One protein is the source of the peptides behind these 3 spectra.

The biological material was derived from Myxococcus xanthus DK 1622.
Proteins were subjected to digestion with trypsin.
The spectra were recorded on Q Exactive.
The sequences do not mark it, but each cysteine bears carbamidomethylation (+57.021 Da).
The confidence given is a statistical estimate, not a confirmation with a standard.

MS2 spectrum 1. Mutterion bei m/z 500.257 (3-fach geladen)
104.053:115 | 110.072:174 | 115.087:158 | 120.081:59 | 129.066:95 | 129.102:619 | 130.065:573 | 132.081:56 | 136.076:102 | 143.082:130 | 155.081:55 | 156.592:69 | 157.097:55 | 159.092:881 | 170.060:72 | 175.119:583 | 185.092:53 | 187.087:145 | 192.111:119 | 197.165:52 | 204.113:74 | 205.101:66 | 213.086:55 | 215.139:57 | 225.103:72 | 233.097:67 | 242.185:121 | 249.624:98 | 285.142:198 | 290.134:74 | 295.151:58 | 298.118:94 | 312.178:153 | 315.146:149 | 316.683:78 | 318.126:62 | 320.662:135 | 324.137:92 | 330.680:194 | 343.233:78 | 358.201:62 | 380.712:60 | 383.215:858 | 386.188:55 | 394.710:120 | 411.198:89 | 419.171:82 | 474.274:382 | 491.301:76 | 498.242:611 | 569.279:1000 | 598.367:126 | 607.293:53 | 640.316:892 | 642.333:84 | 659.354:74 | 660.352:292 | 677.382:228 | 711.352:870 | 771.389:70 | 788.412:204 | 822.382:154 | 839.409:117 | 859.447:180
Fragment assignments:
  569.28 y5
  640.32 y6
  159.09 imm. W
  711.35 y7
  383.22 y3
  498.24 y4
  175.12 y1
  474.27 b4
  660.35 b5
  788.41 b6
  285.14 y5^2+
  330.68 b5^2+
  859.45 b7
  110.07 imm. H
  115.09 internal-AA-CO
  822.38 y8-NH3
  312.18 y2
  315.15 internal-WQ
  320.66 y6^2+
  143.08 internal-AA
  242.19 b2
  394.71 b6^2+
  192.11 y3^2+
  839.41 y8
  104.05 imm. M
  249.62 y4^2+
  419.17 internal-TMW
  343.23 b3
  290.13 internal-MW-CO
  771.39 b6-NH3
  156.59 y2^2+
  233.10 internal-TM
  205.10 internal-TM-CO
  318.13 internal-MW
  295.15 y2-NH3
  215.14 internal-LT
Top candidate: KLTMWQAAADAHR (prob. 99%)

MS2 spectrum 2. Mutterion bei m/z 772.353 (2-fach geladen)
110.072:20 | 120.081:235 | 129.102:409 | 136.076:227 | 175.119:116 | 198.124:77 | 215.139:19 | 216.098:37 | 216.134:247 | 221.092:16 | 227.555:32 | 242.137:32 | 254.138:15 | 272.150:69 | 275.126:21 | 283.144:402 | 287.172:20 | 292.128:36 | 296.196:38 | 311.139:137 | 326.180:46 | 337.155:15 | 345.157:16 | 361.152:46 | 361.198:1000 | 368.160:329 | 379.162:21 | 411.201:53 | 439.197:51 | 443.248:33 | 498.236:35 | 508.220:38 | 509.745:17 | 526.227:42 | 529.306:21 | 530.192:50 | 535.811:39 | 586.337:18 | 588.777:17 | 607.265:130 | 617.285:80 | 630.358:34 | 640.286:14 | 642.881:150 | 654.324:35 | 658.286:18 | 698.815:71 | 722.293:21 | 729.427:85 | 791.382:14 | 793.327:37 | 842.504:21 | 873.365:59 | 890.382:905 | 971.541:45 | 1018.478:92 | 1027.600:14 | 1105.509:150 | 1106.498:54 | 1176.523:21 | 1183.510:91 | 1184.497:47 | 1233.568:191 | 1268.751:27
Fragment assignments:
  361.20 y2
  890.38 y7
  283.14 a2
  368.16 b3
  216.13 internal-SK
  120.08 imm. F
  136.08 imm. Y
  1233.57 y11
  1105.51 y9
  311.14 b2
  607.27 y4
  175.12 y1
  1018.48 y8
  1183.51 b11
  617.29 y11^2+
  198.12 internal-SK-H2O
  698.82 y12^2+
  411.20 a4
  439.20 b4
  530.19 internal-PADMD
  526.23 b5
  508.22 b5-H2O
  216.10 internal-GAS
  793.33 y6
  292.13 internal-YGA
  654.32 b6
  498.24 a5
  722.29 y5
  379.16 internal-YGAS
  287.17 internal-ASK
  588.78 y10^2+
  509.75 y8^2+
  221.09 internal-YG
Top candidate: FYGASKPADMDWR (prob. 99%)

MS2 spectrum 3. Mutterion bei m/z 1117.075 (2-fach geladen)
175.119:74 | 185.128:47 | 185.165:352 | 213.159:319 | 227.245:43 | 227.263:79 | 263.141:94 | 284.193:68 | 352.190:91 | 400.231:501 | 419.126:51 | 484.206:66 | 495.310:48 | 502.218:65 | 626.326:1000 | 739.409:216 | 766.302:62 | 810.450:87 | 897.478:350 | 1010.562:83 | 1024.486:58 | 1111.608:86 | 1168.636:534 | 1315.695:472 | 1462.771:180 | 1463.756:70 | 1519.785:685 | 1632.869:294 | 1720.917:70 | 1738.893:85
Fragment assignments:
  626.33 y5
  1519.79 y14
  1168.64 y11
  400.23 y3
  1315.70 y12
  185.17 a2
  897.48 y8
  213.16 b2
  1632.87 y15
  739.41 y6
  1462.77 y13
  810.45 y7
  1111.61 y10
  1010.56 y9
  175.12 y1
  284.19 b3
  185.13 internal-IA
Top candidate: VIADDSIGFFGTLSALPEPQR (prob. 99%)

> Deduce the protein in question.
Lipoprotein (MXAN_6709, Q1CXP7).

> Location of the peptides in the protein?
FYGASKPADMDWR (145-157), KLTMWQAAADAHR (158-170), VIADDSIGFFGTLSALPEPQR (425-445).

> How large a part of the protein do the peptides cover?
10% of the protein: 47 of 485 residues.